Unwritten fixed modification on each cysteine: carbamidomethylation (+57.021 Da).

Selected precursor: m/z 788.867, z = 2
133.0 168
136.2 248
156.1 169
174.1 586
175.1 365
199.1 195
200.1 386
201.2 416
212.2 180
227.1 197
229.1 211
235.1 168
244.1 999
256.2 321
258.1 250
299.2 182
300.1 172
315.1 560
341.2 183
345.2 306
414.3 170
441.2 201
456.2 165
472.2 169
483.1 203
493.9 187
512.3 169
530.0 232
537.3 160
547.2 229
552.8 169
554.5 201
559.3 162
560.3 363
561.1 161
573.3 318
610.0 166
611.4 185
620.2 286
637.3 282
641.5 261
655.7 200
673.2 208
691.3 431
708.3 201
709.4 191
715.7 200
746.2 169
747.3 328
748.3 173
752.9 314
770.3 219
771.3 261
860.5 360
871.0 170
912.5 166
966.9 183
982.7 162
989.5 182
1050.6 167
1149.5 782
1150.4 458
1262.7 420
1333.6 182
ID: DQAICELQEEVSR 99%
Mods: only the fixed ones | Chemical formula: C63H105N19O26S | Explained intensity: 29% | Cleavages seen: 6 of 12 | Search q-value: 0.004 | Taxon: Homo sapiens | Residues whose order the peaks leave open: D1-Q2, Q8-R13
Matched peaks: 747.3 (y6+) | 860.5 (y7+) | 989.5 (y8+) | 1149.5 (y9+) | 1262.7 (y10+) | 1333.6 (y11+) | 244.1 (b2+) | 315.1 (b3+) | 472.2 (y4-H2O+) | 227.1 (b2-NH3+) | 748.3 (y6+ isotope) | 1150.4 (y9+ isotope)

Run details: The material is from Homo sapiens. Digest: trypsin. Instrument: Orbitrap Fusion Lumos; fragmentation: HCD. Fragment m/z values are accurate only to about 0.5.